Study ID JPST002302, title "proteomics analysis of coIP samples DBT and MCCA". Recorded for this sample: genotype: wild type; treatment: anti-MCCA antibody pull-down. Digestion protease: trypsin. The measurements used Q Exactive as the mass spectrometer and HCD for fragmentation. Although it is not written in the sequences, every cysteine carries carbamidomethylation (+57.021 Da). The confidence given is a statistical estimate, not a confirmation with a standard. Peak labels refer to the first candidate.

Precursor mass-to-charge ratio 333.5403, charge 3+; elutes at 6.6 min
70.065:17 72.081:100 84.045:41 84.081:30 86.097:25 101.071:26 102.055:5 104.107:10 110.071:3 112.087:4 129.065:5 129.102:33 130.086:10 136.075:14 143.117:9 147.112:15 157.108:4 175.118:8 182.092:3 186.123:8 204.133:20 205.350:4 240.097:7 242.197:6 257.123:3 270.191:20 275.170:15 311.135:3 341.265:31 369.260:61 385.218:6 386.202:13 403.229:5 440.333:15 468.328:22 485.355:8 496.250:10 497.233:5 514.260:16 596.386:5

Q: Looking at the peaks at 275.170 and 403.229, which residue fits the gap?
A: Observed 128.059, residue mass 128.059, matched to glutamine (Q).

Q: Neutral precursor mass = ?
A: 997.599 Da, i.e. (m/z − 1.00728) × 3.

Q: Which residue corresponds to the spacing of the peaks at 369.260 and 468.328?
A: With a residue mass of 99.068, valine (V) matches the gap of 99.068.

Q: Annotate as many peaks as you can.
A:
y1 +K: 147.112
y2 +G: 204.133
y3 +A: 275.170
y4 +Q: 403.229
b2 +RL: 270.191
b3 +V: 369.260
b4 +V: 468.328
b5 +Q: 596.386
y1-H2O: 129.102
y1-NH3: 130.086
y2-H2O: 186.123
y4-H2O: 385.218
y4-NH3: 386.202
y5-NH3: 514.260
a2: 242.197
a3: 341.265
a4: 440.333
AG internal: 129.065
QQ internal: 257.123
imm V: 72.081
imm Q-NH3: 84.045
imm K-NH3: 84.081
imm L/I: 86.097
imm Q: 101.071
imm R-NH3: 112.087

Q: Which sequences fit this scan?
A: RLVVQQAGK
Probability correct: 99%